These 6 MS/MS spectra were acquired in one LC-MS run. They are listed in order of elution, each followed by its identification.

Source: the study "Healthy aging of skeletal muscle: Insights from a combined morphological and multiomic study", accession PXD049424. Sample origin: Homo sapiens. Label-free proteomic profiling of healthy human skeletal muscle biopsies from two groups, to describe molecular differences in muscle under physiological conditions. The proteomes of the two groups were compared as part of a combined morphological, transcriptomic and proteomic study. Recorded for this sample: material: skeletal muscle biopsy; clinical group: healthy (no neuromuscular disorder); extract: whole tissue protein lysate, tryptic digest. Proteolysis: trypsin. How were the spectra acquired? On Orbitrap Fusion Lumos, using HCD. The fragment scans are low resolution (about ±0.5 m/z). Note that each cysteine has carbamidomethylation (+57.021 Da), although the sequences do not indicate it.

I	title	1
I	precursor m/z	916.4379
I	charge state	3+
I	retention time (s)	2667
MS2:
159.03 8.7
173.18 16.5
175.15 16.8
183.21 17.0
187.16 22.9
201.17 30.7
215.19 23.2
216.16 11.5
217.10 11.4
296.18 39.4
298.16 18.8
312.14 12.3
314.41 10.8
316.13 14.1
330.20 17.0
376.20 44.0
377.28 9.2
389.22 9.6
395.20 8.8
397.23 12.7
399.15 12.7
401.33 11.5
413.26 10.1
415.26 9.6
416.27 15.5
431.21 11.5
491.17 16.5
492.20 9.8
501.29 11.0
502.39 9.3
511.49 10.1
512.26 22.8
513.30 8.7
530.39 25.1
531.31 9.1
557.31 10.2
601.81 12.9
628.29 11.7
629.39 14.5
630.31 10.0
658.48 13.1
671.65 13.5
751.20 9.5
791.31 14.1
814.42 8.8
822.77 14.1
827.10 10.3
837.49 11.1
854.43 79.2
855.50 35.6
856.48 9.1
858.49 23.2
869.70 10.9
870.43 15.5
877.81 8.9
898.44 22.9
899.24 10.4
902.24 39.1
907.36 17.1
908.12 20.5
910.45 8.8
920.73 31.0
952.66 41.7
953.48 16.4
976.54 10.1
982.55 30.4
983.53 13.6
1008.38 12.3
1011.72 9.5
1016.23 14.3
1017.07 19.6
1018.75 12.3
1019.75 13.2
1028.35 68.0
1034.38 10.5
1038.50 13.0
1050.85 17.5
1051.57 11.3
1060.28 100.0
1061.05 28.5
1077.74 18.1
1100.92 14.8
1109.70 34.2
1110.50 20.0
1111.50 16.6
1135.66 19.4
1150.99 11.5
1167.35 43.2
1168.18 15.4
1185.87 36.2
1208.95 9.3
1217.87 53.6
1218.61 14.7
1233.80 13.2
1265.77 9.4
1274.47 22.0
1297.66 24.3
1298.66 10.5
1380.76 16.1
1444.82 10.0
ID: VTLTDVSQTSASLM[Oxidation]WEKPEHDGGSR 99%
Modified residues: oxidation on M14
Precursor error: +1.8 ppm
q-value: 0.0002
Taxon: Homo sapiens
Assigned peaks: 173.18: a2; 175.15: y1; 183.21: b2-18; 201.17: b2; 296.18: b3-18; 376.20: y4; 377.28: y4 M+1; 415.26: b4; 491.17: y5; 530.39: b5; 531.31: b5 M+1; 628.29: y6; 629.39: b6; 854.43: y8; 855.50: y8 M+1; 858.49: y15^2 or b24^3; 902.24: y16^2; 952.66: y17^2; 982.55: y9; 983.53: y9 M+1; 1060.28: y19^2; 1109.70: y20^2; 1167.35: y21^2; 1217.87: y22^2; 1274.47: y23^2; 1297.66: y11; 1298.66: y11 M+1; 1444.82: y12

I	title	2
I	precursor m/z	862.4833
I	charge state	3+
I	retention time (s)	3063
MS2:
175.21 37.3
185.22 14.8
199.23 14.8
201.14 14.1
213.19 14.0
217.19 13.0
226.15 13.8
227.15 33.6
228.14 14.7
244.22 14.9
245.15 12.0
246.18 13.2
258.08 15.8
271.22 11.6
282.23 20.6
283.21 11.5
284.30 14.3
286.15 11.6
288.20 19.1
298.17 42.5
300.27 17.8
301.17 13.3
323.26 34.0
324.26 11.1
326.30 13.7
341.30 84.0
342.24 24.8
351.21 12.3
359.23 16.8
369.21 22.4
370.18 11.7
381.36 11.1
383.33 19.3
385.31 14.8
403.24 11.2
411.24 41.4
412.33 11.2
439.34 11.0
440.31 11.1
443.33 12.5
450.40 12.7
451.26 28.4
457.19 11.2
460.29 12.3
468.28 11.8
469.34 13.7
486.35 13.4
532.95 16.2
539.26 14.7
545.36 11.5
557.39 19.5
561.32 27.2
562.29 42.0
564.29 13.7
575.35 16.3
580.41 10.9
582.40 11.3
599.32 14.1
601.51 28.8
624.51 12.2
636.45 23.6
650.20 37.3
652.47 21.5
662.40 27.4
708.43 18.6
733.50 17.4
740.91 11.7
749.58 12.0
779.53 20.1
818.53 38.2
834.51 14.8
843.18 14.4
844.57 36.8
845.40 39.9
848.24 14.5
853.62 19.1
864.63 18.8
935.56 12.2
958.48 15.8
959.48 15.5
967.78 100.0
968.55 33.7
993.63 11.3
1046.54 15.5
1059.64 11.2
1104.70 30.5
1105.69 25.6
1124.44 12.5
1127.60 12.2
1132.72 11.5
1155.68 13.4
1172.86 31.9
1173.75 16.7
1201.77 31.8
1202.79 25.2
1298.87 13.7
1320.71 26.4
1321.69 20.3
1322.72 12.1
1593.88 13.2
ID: KLPEAIPPKPESPPPEVPEVLPPK 90%
Modified residues: none
Precursor error: -9.1 ppm
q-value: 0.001
Taxon: Homo sapiens
Assigned peaks: 244.22: y2; 323.26: y3-18; 341.30: y3; 450.40: b4-18; 451.26: b4-17; 468.28: b4; 539.26: b5; 650.20: y12^2; 652.47: b6; 749.58: b7; 779.53: y7; 967.78: y18^2; 1059.64: y20^2; 1104.70: y10; 1105.69: y10 M+1; 1124.44: y21^2; 1172.86: y22^2; 1201.77: y11; 1202.79: y11 M+1; 1298.87: y12

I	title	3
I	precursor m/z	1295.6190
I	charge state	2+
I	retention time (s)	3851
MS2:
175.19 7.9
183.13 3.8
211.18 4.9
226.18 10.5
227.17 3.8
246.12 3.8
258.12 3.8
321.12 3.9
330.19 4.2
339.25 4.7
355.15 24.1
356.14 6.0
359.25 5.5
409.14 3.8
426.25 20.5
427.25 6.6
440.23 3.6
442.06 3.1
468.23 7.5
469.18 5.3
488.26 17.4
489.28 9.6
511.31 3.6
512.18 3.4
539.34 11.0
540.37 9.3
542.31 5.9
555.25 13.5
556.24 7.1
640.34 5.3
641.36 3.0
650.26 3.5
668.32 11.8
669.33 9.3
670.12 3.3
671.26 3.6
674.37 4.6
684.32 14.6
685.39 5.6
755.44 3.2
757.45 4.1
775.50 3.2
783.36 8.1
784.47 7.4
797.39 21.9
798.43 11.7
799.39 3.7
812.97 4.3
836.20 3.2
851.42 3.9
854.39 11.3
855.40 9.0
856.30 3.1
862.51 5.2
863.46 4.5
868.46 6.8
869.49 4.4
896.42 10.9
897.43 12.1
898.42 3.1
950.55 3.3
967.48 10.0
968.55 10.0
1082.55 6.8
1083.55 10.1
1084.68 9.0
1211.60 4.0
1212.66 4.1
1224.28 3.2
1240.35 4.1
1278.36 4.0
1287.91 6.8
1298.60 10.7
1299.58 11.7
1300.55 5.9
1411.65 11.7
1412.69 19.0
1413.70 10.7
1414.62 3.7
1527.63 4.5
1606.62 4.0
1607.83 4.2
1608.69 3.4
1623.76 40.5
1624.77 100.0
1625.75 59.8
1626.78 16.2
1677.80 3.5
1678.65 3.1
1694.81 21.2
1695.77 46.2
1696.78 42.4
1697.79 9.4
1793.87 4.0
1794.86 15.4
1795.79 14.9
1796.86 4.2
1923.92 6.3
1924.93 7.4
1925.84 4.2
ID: LPQEAEEVAPDLSEGYSTADELAR 99%
Modified residues: none
Precursor error: +5.9 ppm
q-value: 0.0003
Taxon: Homo sapiens
Assigned peaks: 175.19: y1; 183.13: a2; 211.18: b2; 246.12: y2; 321.12: b3-18; 339.25: b3; 359.25: y3; 440.23: a4; 468.23: b4; 488.26: y4; 511.31: a5; 539.34: b5; 640.34: a6; 668.32: b6; 674.37: y6; 757.45: y7-18; 775.50: y7; 797.39: b7; 798.43: b7 M+1; 862.51: y8; 868.46: a8; 896.42: b8; 897.43: y17^2; 950.55: b9-17; 967.48: b9; 1082.55: y10; 1211.60: y11; 1298.60: y12; 1411.65: y13; 1623.76: y15; 1677.80: y16-17; 1678.65: y16-17 M+1; 1694.81: y16; 1793.87: y17

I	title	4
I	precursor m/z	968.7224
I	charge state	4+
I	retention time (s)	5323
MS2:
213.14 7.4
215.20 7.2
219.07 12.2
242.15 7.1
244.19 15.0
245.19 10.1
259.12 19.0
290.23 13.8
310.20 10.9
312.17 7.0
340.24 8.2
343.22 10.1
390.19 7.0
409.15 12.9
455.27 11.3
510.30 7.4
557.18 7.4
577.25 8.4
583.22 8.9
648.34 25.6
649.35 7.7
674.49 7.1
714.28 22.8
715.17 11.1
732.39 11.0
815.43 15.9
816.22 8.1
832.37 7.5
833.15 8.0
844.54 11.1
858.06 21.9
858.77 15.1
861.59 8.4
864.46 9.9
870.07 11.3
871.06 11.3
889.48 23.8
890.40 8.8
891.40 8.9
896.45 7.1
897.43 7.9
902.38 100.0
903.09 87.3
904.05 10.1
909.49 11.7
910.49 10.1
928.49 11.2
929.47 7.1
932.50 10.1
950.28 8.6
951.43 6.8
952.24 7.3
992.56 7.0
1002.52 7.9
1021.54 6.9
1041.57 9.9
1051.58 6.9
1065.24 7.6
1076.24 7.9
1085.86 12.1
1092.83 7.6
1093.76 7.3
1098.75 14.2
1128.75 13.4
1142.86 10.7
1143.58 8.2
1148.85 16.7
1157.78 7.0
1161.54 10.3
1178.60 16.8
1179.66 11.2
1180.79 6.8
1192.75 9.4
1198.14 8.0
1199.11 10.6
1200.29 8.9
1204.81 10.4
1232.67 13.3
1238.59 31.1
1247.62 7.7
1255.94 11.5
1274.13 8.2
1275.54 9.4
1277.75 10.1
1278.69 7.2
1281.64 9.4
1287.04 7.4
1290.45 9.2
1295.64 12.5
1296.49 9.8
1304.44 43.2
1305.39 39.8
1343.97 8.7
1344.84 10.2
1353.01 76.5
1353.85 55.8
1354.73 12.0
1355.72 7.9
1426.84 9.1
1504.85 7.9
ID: EEVDQMFAAFPPDVTGNLDYKNLVHIITHGEEKD 99%
Modified residues: none
Precursor error: +5.0 ppm
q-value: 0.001
Taxon: Homo sapiens
Assigned peaks: 244.19: y2-18; 259.12: b2; 340.24: b3-18; 455.27: b4-18; 577.25: y5; 583.22: b5-18; 714.28: y6; 715.17: y6 M+1; 732.39: b6; 815.43: y7; 870.07: y23^3; 902.38: y24^3; 928.49: y8; 929.47: y8 M+1; 932.50: b8-18; 950.28: b8; 1021.54: b9; 1041.57: y9; 1148.85: y20^2; 1161.54: y10-17 or b31^3; 1178.60: y10; 1179.66: y10 M+1; 1198.14: y21^2; 1232.67: b22-18^2; 1247.62: b11-18; 1255.94: y22^2; 1277.75: y11; 1278.69: y11 M+1; 1304.44: y23^2; 1353.01: y24^2; 1504.85: y13

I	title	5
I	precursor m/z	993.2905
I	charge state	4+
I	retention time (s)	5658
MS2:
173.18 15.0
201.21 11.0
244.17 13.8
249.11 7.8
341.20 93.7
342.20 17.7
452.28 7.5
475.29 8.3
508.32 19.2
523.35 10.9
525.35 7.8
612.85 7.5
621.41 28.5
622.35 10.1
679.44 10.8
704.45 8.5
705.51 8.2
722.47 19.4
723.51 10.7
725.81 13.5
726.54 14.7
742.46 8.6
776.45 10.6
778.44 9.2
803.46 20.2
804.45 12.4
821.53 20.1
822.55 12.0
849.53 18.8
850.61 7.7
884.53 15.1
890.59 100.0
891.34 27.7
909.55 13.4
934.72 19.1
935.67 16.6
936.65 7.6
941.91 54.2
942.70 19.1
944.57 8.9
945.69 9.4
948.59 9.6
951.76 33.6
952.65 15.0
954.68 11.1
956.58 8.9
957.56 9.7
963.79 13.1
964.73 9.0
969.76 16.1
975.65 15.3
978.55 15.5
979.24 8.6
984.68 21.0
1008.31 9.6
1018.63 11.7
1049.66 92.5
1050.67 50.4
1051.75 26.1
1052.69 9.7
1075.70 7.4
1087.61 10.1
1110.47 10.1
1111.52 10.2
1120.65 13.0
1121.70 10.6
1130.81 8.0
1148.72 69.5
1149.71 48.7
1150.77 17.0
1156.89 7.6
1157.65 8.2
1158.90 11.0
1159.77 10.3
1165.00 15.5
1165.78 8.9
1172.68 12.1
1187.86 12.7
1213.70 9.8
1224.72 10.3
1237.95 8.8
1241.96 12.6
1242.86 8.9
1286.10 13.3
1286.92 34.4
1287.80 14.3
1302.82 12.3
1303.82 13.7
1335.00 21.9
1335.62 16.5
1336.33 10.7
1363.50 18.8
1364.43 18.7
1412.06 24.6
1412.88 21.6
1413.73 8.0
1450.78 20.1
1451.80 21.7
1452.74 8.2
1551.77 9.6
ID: TVAVHLTVLDVPGPPTGPINILDVTPEHMTISWQPPK 90%
Modified residues: none
Precursor error: +6.4 ppm
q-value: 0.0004
Taxon: Homo sapiens
Assigned peaks: 173.18: a2; 201.21: b2; 244.17: y2; 341.20: y3; 452.28: y4-17; 508.32: b5; 525.35: b10^2; 612.85: y10^2; 621.41: b6; 622.35: b6 M+1; 704.45: b7-18; 722.47: b7; 723.51: b7 M+1; 742.46: y6; 776.45: y13^2; 821.53: b8; 822.55: b8 M+1; 890.59: y24^3; 934.72: b9; 941.91: y26^3; 956.58: y8; 1049.66: b10; 1050.67: b10 M+1; 1087.61: y9; 1110.47: y19^2; 1130.81: b11-18; 1148.72: b11; 1149.71: b11 M+1; 1158.90: y20^2; 1224.72: y10; 1237.95: y22^2; 1302.82: b13; 1335.00: y24^2; 1363.50: y25^2; 1412.06: y26^2; 1450.78: y12; 1451.80: y12 M+1; 1551.77: y13

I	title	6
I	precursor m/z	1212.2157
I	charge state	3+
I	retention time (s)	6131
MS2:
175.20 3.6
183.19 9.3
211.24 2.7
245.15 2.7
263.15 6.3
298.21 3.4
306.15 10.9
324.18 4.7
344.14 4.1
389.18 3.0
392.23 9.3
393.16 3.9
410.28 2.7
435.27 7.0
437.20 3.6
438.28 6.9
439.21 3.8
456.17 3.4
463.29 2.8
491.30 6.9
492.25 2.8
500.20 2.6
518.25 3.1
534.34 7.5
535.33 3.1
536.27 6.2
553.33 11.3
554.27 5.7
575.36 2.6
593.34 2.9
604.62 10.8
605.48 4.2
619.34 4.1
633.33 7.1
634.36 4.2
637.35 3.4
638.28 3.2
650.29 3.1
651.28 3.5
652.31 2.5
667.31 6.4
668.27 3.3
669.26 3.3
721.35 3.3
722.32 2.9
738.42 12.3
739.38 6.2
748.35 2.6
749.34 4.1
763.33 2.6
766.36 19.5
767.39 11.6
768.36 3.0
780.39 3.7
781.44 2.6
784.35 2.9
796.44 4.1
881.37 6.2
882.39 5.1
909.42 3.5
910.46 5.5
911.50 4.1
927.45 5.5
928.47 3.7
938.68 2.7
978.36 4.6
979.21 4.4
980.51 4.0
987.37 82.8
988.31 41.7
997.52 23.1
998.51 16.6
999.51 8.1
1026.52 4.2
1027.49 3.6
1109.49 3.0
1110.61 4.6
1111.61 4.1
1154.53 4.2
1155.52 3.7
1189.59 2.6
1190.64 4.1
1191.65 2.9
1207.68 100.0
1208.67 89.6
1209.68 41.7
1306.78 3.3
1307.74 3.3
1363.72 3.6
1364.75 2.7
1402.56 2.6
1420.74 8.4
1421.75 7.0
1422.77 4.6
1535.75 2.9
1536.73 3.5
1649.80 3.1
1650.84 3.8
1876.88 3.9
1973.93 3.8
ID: FDEVSSDFVTFSWDPPENDGGVPISNYVVEMR 99%
Modified residues: none
Precursor error: +0.2 ppm
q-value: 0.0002
Taxon: Homo sapiens
Assigned peaks: 175.20: y1; 245.15: b2-18; 263.15: b2; 306.15: y2; 392.23: b3; 435.27: y3; 463.29: a4; 491.30: b4; 492.25: b4 M+1; 534.34: y4; 535.33: y4 M+1; 604.62: y10^2; 633.33: y5; 637.35: a6; 780.39: b7; 796.44: y6; 909.42: b8-18; 910.46: y7; 927.45: b8; 928.47: b8 M+1; 938.68: y17^2; 980.51: y8-17; 987.37: y18^2; 997.52: y8; 1026.52: b9; 1109.49: b10-18; 1110.61: y9; 1111.61: y9 M+1; 1190.64: y10-17; 1191.65: y10-17 M+1; 1207.68: y10; 1208.67: y10 M+1; 1306.78: y11; 1307.74: y11 M+1; 1363.72: y12; 1364.75: y12 M+1; 1420.74: y13; 1421.75: y13 M+1; 1535.75: y14; 1536.73: y14 M+1; 1649.80: y15; 1650.84: y15 M+1